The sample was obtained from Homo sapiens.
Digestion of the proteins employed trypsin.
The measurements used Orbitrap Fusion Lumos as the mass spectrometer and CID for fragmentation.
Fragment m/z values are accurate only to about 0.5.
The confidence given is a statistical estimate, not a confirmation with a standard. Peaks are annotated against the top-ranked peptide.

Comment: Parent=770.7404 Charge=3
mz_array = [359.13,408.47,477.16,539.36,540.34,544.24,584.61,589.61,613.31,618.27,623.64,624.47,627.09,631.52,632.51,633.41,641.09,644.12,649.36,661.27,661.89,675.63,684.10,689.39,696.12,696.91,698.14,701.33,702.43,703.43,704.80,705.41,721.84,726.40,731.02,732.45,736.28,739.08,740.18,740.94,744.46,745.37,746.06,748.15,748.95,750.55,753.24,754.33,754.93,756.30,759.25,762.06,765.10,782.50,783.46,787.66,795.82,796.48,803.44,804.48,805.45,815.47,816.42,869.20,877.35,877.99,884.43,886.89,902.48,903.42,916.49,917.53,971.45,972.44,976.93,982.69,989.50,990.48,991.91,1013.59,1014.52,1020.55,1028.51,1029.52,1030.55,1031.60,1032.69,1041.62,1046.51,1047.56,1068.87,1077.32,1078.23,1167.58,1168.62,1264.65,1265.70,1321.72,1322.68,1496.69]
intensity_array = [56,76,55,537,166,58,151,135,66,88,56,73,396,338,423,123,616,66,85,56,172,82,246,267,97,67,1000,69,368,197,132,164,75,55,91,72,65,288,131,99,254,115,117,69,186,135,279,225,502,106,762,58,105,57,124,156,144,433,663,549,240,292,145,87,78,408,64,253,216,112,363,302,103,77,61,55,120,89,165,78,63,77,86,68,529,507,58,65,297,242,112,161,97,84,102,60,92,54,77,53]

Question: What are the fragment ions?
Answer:
  698.14 b12++
  803.44 y7
  641.09 b11++
  539.36 y5
  1030.55 y9
  702.43 y6
  916.49 y8
  1046.51 b9
  815.47 b6
  744.46 b5
  1047.56 b9 isotope
  902.48 b7
  703.43 y6 isotope
  540.34 y5 isotope
  584.61 y10++
  816.42 b6 isotope
  704.80 y13++
  989.50 b8
  745.37 b5 isotope
  1068.87 b19++
  903.42 b7 isotope
  765.10 precursor-H2O+++
  971.45 b8-H2O
  990.48 b8 isotope
  1028.51 b9-H2O
  1167.58 y10
  1013.59 y9-NH3
  613.31 b4-H2O
  1014.52 y9-NH3 isotope
  1264.65 y11
  544.24 b3
  661.27 y12++
  359.13 b1
  726.40 b5-H2O
  982.69 b17-H2O++
  1321.72 y12

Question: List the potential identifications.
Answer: [TMT6plex]-EANSLASSGPHNLTYPLGPR 99%

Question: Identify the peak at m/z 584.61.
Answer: Ion y10++ is the peak at m/z 584.61: the last 10 residues (HNLTYPLGPR), charge 2+.

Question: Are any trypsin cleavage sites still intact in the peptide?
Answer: None were missed.